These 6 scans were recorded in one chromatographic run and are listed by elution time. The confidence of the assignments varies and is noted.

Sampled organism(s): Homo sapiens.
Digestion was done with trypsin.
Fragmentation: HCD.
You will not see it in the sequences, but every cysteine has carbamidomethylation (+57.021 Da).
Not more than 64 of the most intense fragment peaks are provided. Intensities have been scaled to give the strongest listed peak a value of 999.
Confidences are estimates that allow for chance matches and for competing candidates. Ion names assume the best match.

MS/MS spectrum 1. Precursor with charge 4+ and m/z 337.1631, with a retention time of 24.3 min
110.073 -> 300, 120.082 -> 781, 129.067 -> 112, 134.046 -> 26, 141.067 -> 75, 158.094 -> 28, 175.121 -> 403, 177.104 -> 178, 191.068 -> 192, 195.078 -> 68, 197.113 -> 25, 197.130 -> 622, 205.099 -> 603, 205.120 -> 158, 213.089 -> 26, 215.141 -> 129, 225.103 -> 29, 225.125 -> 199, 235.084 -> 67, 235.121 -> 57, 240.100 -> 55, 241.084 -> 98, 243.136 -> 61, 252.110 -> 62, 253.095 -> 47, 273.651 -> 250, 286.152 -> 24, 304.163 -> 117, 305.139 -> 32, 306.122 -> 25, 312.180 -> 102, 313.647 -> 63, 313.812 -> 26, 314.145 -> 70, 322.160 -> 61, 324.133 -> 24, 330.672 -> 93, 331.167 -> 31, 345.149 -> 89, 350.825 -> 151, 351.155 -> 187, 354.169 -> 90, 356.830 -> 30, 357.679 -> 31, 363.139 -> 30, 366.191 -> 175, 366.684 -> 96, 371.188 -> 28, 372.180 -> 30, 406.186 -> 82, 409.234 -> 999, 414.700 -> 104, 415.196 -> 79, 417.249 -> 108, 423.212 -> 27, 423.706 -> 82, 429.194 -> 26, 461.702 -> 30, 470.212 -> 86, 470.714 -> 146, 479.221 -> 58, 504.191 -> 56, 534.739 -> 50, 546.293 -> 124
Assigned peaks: [(175.121, "y1 +R"), (312.180, "y2 +H"), (409.234, "y3 +P"), (205.120, "y3^2+"), (546.293, "y4 +H"), (273.651, "y4^2+"), (330.672, "y5^2+ +N"), (366.191, "y6^2+ +A"), (423.706, "y7^2+ +N[Deamidated]"), (243.136, "b2 +EL"), (372.180, "b3 +E"), (158.094, "y1-NH3"), (322.160, "y5-NH3^2+"), (357.679, "y6-NH3^2+"), (415.196, "y7-NH3^2+"), (479.221, "y8-NH3^2+"), (225.125, "b2-H2O"), (354.169, "b3-H2O"), (215.141, "a2"), (235.121, "internal-HP"), (252.110, "internal-NH"), (110.073, "imm(H)")]
Sequences that fit: {"ELEQN[Deamidated]ANHPHR": "moderate", "ELEQ[Deamidated]NANHPHR": "very weak", "ELEQNAN[Deamidated]HPHR": "very weak"}
Same sequence; the site is what is uncertain.

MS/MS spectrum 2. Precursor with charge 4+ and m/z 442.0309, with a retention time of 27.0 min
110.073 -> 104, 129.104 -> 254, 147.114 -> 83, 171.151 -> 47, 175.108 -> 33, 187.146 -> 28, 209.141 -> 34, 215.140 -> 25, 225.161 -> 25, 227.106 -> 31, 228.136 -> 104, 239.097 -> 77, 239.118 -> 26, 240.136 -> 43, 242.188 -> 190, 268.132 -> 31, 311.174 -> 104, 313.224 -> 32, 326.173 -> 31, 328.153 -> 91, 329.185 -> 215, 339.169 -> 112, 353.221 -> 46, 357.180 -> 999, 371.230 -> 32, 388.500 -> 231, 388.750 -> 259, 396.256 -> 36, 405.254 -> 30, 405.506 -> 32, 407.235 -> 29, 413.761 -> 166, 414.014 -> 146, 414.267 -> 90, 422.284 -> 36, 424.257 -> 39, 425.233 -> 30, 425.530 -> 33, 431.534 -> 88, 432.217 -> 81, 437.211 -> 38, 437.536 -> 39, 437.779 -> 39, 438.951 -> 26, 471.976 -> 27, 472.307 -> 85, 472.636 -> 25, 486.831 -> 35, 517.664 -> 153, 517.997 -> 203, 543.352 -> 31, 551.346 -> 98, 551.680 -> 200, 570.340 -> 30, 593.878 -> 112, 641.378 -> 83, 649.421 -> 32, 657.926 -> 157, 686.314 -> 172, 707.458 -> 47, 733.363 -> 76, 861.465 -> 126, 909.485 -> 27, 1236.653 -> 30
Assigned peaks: [(422.284, "y7^2+"), (543.352, "y10^2+ +GGK"), (593.878, "y11^2+ +T"), (396.256, "y11^3+"), (657.926, "y12^2+ +K"), (438.951, "y12^3+"), (707.458, "y13^2+ +V"), (471.976, "y13^3+"), (517.664, "y14^3+ +H"), (388.500, "y14^4+"), (551.346, "y15^3+ +T"), (413.761, "y15^4+"), (215.140, "b2 +LT"), (649.421, "y12-NH3^2+"), (187.146, "a2"), (437.536, "precursor-H2O^4+"), (437.779, "precursor-NH3^4+"), (110.073, "imm(H)"), (388.750, "y14^4+ M+1"), (414.014, "y15^4+ M+1"), (414.267, "y15^4+ M+2"), (517.997, "y14^3+ M+1")]
Sequences that fit: {"LTHVKTGGKISLRKAR": "strong"}
Modified residues: none; Chemical formula: C77H141N27O20; Intensity explained: 35%

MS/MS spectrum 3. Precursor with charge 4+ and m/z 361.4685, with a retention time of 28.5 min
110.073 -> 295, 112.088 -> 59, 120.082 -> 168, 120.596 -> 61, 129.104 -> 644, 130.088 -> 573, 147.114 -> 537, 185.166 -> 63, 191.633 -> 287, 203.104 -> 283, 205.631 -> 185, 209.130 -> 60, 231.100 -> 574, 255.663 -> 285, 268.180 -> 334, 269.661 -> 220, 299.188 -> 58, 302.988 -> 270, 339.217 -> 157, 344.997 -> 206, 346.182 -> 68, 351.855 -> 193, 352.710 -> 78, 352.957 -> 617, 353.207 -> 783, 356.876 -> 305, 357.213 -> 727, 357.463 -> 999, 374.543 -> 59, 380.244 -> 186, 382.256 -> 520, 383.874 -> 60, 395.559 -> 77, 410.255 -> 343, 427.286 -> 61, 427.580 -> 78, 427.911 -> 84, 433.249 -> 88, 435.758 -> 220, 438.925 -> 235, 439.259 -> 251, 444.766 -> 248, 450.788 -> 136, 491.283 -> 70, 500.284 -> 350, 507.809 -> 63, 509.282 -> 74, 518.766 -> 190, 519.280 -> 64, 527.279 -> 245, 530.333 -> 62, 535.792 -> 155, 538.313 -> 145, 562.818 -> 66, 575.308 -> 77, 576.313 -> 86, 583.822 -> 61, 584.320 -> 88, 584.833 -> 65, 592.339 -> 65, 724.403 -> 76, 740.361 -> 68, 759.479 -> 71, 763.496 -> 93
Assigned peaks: [(147.114, "y1 +K"), (759.479, "y6"), (380.244, "y6^2+"), (444.766, "y7^2+ +E"), (438.925, "y11^3+"), (427.286, "b4"), (535.792, "b9^2+"), (592.339, "b10^2+ +L"), (129.104, "y1-H2O"), (130.088, "y1-NH3"), (435.758, "y7-H2O^2+"), (500.284, "y8-NH3^2+"), (268.180, "b2-NH3"), (339.217, "b3-NH3"), (410.255, "b4-NH3"), (205.631, "b4-NH3^2+"), (538.313, "b5-NH3"), (269.661, "b5-NH3^2+"), (527.279, "b9-NH3^2+"), (583.822, "b10-NH3^2+"), (357.213, "precursor-NH3^4+"), (299.188, "internal-RAA"), (112.088, "imm(R-NH3)"), (357.463, "precursor-NH3^4+ M+1"), (439.259, "y11^3+ M+1"), (584.320, "b10-NH3^2+ M+1")]
Sequences that fit: {"KRAAQETERLLK": "very strong"}
Modified residues: none; Chemical formula: C61H111N21O19; Intensity explained: 52%

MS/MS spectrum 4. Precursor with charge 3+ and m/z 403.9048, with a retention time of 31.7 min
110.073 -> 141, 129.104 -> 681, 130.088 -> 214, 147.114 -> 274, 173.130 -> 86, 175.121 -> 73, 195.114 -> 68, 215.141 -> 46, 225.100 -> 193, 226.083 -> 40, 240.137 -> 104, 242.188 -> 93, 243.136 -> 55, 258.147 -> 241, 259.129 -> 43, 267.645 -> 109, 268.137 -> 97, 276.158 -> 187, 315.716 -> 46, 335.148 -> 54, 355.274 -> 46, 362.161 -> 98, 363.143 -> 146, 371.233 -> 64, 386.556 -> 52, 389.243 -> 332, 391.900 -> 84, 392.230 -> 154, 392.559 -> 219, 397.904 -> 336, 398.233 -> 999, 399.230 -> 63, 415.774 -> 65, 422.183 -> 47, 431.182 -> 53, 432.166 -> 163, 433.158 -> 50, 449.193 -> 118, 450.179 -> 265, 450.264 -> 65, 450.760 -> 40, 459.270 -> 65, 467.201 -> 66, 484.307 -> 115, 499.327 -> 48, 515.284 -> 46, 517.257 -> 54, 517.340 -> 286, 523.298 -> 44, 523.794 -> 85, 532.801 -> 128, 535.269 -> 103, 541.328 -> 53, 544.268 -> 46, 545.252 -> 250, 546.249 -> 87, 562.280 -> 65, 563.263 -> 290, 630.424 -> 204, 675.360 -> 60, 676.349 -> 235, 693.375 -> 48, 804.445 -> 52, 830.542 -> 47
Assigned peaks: [(147.114, "y1 +K"), (276.158, "y2 +E"), (389.243, "y3 +I"), (517.340, "y4 +K"), (630.424, "y5 +L"), (315.716, "y5^2+"), (830.542, "y7 +SI"), (415.774, "y7^2+"), (484.307, "y8^2+ +H"), (541.328, "y9^2+ +N"), (467.201, "b4"), (693.375, "b6 +IL"), (129.104, "y1-H2O"), (130.088, "y1-NH3"), (258.147, "y2-H2O"), (259.129, "y2-NH3"), (371.233, "y3-H2O"), (499.327, "y4-H2O"), (225.100, "b2-H2O"), (226.083, "b2-NH3"), (362.161, "b3-H2O"), (363.143, "b3-NH3"), (449.193, "b4-H2O"), (450.179, "b4-NH3"), (562.280, "b5-H2O"), (563.263, "b5-NH3"), (675.360, "b6-H2O"), (676.349, "b6-NH3"), (804.445, "b7-NH3"), (459.270, "b8-NH3^2+"), (523.298, "b9-H2O^2+"), (523.794, "b9-NH3^2+"), (397.904, "precursor-H2O^3+"), (398.233, "precursor-NH3^3+"), (215.141, "internal-IE-CO"), (242.188, "internal-LK"), (243.136, "internal-IE"), (355.274, "internal-ILK"), (110.073, "imm(H)")]
Sequences that fit: {"QNHSILKIEK": "very strong"}
Modified residues: none; Chemical formula: C53H92N16O16; Intensity explained: 74%

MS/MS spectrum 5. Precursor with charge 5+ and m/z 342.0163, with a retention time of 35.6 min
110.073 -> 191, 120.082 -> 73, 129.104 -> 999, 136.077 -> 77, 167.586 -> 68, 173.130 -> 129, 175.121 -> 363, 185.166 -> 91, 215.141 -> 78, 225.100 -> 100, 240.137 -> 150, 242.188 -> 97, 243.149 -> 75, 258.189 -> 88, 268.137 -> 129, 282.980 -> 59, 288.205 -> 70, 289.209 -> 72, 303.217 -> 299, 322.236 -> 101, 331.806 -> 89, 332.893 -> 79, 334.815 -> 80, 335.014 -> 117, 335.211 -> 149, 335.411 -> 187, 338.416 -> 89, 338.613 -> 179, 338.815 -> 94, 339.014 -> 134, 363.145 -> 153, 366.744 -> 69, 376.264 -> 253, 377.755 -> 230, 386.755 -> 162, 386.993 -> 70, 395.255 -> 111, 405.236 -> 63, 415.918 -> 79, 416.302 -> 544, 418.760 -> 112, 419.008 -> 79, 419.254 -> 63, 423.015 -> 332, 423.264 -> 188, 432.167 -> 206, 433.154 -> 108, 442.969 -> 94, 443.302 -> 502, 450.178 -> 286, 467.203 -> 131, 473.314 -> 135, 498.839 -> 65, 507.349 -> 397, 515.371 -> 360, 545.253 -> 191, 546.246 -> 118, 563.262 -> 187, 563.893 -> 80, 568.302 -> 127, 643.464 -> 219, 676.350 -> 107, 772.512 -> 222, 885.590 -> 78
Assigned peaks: [(175.121, "y1 +R"), (303.217, "y2 +K"), (416.302, "y3 +L"), (515.371, "y4 +V"), (258.189, "y4^2+"), (643.464, "y5 +K"), (322.236, "y5^2+"), (772.512, "y6 +E"), (386.755, "y6^2+"), (885.590, "y7 +I"), (443.302, "y7^2+"), (507.349, "y8^2+ +K"), (563.893, "y9^2+ +L"), (376.264, "y9^3+"), (442.969, "y11^3+ +SI"), (467.203, "b4"), (377.755, "y6-H2O^2+"), (498.839, "y8-NH3^2+"), (225.100, "b2-H2O"), (363.145, "b3-NH3"), (450.178, "b4-NH3"), (563.262, "b5-NH3"), (676.350, "b6-NH3"), (338.416, "precursor-H2O^5+"), (338.613, "precursor-NH3^5+"), (242.188, "internal-LK"), (110.073, "imm(H)"), (338.815, "precursor-NH3^5+ M+1"), (339.014, "precursor-NH3^5+ M+2")]
Sequences that fit: {"QNHSILKIEKVLKR": "very strong"}
Modified residues: none; Chemical formula: C76H136N24O20; Intensity explained: 55%

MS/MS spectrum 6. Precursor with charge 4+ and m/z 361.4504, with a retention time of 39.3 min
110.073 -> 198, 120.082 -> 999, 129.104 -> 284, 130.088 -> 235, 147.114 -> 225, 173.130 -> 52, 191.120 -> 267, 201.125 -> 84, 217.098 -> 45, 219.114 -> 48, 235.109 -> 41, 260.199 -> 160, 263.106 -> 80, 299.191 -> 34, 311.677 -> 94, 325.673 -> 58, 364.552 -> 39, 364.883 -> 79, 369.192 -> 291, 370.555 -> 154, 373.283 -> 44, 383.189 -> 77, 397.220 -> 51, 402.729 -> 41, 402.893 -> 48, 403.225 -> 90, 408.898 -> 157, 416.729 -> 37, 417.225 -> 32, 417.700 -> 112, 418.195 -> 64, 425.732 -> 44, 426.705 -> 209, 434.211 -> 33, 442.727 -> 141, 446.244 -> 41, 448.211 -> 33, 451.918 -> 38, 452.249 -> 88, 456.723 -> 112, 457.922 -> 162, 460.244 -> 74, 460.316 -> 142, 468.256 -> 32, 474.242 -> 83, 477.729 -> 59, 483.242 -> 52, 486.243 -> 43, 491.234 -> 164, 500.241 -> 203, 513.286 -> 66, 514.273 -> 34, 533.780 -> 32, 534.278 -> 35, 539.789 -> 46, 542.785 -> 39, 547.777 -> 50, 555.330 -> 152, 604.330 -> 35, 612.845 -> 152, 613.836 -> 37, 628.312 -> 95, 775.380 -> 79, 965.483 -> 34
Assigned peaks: [(147.114, "y1 +K"), (260.199, "y2 +L"), (373.283, "y3 +I"), (460.316, "y4 +S"), (299.191, "y5^2+ +H"), (555.330, "y9^2+"), (370.555, "y9^3+"), (612.845, "y10^2+ +D"), (408.898, "y10^3+"), (457.922, "y11^3+ +F"), (219.114, "b2 +AF"), (129.104, "y1-H2O"), (130.088, "y1-NH3"), (604.330, "y10-NH3^2+"), (483.242, "b8-H2O^2+"), (191.120, "a2"), (173.130, "internal-SI-CO"), (201.125, "internal-SI"), (235.109, "internal-FD-CO"), (263.106, "internal-FD"), (513.286, "internal-DLRQ"), (110.073, "imm(H)"), (120.082, "imm(F)")]
Sequences that fit: {"AFDLRQN[Deamidated]HSILK": "weak", "AFDLRQ[Deamidated]NHSILK": "weak"}
Same sequence; the site is what is uncertain.